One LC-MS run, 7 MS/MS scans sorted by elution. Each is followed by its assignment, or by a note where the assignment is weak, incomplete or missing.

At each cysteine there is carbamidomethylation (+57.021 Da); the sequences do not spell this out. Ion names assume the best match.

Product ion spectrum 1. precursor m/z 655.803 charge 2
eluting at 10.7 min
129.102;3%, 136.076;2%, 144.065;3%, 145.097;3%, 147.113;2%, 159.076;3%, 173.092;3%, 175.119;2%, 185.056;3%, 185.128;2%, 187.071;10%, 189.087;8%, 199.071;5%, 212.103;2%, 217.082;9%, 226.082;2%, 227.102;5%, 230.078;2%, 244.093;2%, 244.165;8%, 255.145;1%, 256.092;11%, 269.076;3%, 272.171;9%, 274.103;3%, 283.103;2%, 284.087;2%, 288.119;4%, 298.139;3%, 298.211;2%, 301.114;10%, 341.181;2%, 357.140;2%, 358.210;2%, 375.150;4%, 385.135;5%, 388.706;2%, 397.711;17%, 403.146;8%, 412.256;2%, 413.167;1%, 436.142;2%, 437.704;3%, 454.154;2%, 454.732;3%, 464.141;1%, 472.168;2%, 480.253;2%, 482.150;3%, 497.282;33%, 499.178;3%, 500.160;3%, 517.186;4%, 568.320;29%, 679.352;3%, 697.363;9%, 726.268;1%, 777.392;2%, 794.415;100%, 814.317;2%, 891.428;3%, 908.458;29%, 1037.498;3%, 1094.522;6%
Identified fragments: 175.119 -> y(1) | 272.171 -> y(2) | 497.282 -> y(4) | 568.320 -> y(5) | 697.363 -> y(6) | 794.415 -> y(7) | 397.711 -> y(7)^2 | 908.458 -> y(8) | 454.732 -> y(8)^2 | 1037.498 -> y(9) | 1094.522 -> y(10) | 217.082 -> b(2) | 274.103 -> b(3) | 403.146 -> b(4) | 517.186 -> b(5) | 814.317 -> b(8) | 255.145 -> y(2)-NH3 | 480.253 -> y(4)-NH3 | 679.352 -> y(6)-H2O | 777.392 -> y(7)-NH3 | 388.706 -> y(7)-H2O^2 | 891.428 -> y(8)-NH3 | 199.071 -> b(2)-H2O | 256.092 -> b(3)-H2O | 385.135 -> b(4)-H2O | 499.178 -> b(5)-H2O | 500.160 -> b(5)-NH3 | 189.087 -> a(2) | 375.150 -> a(4) | 159.076 -> int. TG | 187.071 -> int. GE | 212.103 -> int. NP | 226.082 -> int. EN-H2O | 227.102 -> int. PE | 244.093 -> int. EN | 283.103 -> int. GEN-H2O | 288.119 -> int. TGE | 298.139 -> int. PEA | 301.114 -> int. GEN
Suggested sequence: DTGENPEAPQPR
How sure: 99%
Share of listed intensity explained: 86%
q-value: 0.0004
Residues whose order the peaks leave open: D1-T2, P9-Q10

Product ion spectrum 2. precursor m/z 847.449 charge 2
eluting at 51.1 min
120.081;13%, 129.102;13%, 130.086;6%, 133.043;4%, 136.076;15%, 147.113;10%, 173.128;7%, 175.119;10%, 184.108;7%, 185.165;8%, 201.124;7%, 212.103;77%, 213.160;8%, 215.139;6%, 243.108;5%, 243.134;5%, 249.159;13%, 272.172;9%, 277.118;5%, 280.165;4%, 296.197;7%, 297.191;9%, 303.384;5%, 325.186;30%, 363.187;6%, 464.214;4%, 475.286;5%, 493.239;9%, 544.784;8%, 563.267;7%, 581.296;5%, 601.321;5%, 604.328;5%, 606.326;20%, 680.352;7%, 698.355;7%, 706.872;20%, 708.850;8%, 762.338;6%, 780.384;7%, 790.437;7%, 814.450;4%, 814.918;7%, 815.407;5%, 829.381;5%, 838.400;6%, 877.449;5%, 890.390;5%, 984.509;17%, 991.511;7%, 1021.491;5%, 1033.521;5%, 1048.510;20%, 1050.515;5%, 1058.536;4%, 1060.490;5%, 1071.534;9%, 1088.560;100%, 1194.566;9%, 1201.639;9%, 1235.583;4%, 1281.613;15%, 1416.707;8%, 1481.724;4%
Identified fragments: 147.113 -> y(1) | 363.187 -> y(3) | 581.296 -> y(5) | 780.384 -> y(7) | 1050.515 -> y(10) | 1194.566 -> y(12) | 1281.613 -> y(13) | 1481.724 -> y(15) | 213.160 -> b(2) | 129.102 -> y(1)-H2O | 130.086 -> y(1)-NH3 | 296.197 -> b(3)-H2O | 185.165 -> a(2) | 120.081 -> imm F
Suggested sequence: IVTVSGSGNVAQFASEK
How sure: 90%
Share of listed intensity explained: 17%
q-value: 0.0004
Protein's organism: Stylophora pistillata
Residues whose order the peaks leave open: I1-V2, T3-V4, G6-S7, G8-V10, A11-Q12, F13-A14, S15-E16

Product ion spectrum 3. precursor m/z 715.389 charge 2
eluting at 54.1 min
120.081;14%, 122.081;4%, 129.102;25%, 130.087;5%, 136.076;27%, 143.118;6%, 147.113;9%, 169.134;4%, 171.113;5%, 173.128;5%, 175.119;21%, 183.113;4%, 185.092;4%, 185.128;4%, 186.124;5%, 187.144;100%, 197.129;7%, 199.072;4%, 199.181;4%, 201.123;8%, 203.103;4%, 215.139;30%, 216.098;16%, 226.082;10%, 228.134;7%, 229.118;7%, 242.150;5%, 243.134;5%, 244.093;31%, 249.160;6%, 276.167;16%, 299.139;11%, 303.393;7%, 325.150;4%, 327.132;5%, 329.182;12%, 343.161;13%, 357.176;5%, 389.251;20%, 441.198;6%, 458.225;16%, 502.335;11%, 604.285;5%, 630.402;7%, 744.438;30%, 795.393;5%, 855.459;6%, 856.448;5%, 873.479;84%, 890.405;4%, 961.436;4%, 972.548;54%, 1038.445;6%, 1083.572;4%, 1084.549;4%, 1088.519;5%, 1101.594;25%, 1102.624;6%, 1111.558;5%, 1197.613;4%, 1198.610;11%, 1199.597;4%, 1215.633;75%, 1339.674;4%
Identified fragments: 175.119 -> y(1) | 276.167 -> y(2) | 389.251 -> y(3) | 502.335 -> y(4) | 744.438 -> y(6) | 873.479 -> y(7) | 972.548 -> y(8) | 1101.594 -> y(9) | 228.134 -> b(2) | 329.182 -> b(3) | 458.225 -> b(4) | 856.448 -> y(7)-NH3 | 1083.572 -> y(9)-H2O | 441.198 -> b(4)-NH3 | 325.150 -> int. VEN-H2O | 343.161 -> int. VEN
Suggested sequence: NITEVENQILTR
How sure: 75%

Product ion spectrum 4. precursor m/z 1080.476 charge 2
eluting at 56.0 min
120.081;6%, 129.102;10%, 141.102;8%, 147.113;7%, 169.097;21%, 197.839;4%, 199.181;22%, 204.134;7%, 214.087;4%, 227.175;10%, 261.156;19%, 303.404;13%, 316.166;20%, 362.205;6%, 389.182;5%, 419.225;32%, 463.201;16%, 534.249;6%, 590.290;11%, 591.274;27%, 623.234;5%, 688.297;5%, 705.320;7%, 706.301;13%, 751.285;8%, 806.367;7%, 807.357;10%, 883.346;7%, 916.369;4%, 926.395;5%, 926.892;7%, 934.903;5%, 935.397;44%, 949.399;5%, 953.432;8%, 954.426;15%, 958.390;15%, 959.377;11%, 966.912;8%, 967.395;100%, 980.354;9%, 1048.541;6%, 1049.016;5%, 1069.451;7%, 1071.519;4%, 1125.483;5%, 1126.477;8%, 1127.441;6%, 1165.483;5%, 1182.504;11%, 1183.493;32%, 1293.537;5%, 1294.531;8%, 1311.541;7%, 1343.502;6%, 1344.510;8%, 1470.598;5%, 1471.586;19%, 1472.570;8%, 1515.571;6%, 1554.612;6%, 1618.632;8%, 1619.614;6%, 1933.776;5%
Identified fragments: 147.113 -> y(1) | 204.134 -> y(2) | 261.156 -> y(3) | 362.205 -> y(4) | 419.225 -> y(5) | 590.290 -> y(7) | 1933.776 -> y(19) | 967.395 -> y(19)^2 | 227.175 -> b(2) | 129.102 -> y(1)-H2O | 958.390 -> y(19)-H2O^2 | 199.181 -> a(2) | 120.081 -> imm F
Suggested sequence: IIPGFM[Dioxidation]CQGGDFTNGNGTGGK
How sure: 35%

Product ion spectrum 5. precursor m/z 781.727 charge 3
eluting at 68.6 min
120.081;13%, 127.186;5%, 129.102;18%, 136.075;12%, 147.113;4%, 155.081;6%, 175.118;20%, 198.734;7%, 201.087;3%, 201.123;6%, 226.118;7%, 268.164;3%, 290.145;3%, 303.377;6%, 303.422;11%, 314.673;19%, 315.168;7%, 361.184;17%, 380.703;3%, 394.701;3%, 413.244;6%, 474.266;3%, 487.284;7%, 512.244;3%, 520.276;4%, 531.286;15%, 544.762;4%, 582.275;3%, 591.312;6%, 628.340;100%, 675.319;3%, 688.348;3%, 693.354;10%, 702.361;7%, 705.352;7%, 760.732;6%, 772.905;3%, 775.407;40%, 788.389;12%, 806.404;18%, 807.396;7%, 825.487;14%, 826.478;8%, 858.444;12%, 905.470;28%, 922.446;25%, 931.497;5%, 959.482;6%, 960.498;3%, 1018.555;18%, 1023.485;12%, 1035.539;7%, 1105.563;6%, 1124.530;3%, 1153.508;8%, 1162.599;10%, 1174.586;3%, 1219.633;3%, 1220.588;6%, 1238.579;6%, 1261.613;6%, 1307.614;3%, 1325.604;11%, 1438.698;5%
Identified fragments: none made
Suggested sequence: unknown

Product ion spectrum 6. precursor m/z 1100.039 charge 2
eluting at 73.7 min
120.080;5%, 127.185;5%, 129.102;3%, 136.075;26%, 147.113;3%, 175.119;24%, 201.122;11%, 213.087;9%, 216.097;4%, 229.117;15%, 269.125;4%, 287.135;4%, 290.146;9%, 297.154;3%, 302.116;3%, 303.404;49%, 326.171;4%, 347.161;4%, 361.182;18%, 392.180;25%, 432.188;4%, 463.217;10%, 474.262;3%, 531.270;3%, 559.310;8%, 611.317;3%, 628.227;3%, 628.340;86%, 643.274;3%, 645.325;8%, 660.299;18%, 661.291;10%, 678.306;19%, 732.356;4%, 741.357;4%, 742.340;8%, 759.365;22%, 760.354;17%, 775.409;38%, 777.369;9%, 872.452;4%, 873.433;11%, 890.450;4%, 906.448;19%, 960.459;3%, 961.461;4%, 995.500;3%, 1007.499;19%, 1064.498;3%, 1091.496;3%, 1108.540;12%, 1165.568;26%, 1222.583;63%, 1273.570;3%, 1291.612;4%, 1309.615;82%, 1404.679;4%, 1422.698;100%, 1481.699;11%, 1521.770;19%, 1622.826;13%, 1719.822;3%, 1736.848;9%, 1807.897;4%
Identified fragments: none made
Suggested sequence: unknown

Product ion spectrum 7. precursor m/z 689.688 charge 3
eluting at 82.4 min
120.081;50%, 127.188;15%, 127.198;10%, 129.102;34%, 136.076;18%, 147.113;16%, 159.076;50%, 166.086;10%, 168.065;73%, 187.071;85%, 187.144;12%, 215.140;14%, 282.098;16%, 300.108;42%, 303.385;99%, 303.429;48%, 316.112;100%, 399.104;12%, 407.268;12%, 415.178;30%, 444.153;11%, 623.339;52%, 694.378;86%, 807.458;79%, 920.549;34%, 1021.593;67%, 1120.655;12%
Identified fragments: 147.113 -> y(1) | 407.268 -> y(3) | 623.339 -> y(5) | 694.378 -> y(6) | 807.458 -> y(7) | 920.549 -> y(8) | 1021.593 -> y(9) | 1120.655 -> y(10) | 187.071 -> b(2) | 316.112 -> b(3) | 415.178 -> b(4) | 129.102 -> y(1)-H2O | 159.076 -> a(2) | 187.144 -> int. TL-CO | 215.140 -> int. TL | 120.081 -> imm F
Suggested sequence: DAEVGDGTTTVTLLASEFLK
How sure: 99%
Share of listed intensity explained: 67%
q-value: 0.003
Protein's organism: Stylophora pistillata
Residues whose order the peaks leave open: D1-A2, G5-T10, S16-E17, F18-L19

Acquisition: The sample was digested using trypsin. The experiment used HCD for fragmentation.